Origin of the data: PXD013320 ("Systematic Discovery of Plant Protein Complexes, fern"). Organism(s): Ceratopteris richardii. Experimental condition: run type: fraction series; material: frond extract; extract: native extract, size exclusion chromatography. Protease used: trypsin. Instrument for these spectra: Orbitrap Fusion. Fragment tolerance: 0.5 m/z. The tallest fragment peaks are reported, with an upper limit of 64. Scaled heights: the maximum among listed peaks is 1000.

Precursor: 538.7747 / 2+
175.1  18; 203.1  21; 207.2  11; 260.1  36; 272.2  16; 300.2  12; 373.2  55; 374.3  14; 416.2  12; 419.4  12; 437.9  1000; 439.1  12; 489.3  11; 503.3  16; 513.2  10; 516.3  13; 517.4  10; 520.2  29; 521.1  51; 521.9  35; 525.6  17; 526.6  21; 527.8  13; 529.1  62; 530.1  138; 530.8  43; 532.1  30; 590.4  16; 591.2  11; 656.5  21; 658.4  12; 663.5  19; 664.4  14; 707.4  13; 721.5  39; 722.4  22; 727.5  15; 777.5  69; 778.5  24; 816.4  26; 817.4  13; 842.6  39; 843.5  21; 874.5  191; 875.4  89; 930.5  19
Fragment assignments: 203.1 [b2] | 437.9 [y7++] | 530.1 [prec-H2O++] | 777.5 [y6] | 778.5 [y6 isotope] | 874.5 [y7] | 875.4 [y7 isotope]
Putative peptide: AMPNMLMLR
Confidence in the match: 0.90
Competing matches: nothing close
Theoretical neutral mass: 1075.5341 Da; Error: +0.7 ppm; Cleavages seen: 2 of 8